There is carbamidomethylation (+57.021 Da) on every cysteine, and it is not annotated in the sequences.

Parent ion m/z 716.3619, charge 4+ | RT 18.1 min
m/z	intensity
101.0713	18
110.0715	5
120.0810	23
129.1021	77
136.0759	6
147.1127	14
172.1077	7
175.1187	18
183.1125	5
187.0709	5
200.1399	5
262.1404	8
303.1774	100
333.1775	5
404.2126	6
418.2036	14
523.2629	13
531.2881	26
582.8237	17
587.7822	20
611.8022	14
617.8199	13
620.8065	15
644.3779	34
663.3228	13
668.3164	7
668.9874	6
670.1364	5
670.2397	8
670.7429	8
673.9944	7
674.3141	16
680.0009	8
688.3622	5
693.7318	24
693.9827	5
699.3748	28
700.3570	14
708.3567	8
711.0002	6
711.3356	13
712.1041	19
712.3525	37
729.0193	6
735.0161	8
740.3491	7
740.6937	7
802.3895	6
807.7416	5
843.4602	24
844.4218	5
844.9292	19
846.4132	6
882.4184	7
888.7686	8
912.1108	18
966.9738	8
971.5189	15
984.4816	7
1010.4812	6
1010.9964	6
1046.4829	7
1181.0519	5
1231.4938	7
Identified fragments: 101.0713 is Q immonium | 136.0759 is Y immonium | 175.1187 is y1 | 183.1125 is b2-17 | 200.1399 is b2 | 303.1774 is y2 | 418.2036 is y3 | 523.2629 is b9^2 | 531.2881 is y4 | 587.7822 is b10^2 | 644.3779 is y5 | 673.9944 is b17^3 | 712.1041 is precursor-17^4 | 712.3525 is precursor-17^4 13C | 740.3491 is b19^3 | 802.3895 is b7 | 843.4602 is y7 | 844.9292 is y14^2 | 882.4184 is b15^2 | 912.1108 is y23^3 | 966.9738 is y16^2 | 971.5189 is y8 | 1010.4812 is b17^2
Putative IDs:
  KAEDTEKKDEPSKYNQQQALIDQR: 0.99
Modified residues: none
Molecular formula: C120H196N36O45
Calculated mass: 2861.4155 Da
Explained intensity: 48%
Bond coverage: 14 of 23
Protein's organism: Homo sapiens

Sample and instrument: The sample derives from Homo sapiens. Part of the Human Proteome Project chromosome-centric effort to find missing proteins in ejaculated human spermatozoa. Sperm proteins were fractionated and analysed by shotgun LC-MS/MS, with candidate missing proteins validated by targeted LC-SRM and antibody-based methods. The sample: material: ejaculated spermatozoa. The peptides come from proteins digested with trypsin. Peptides were fragmented with HCD.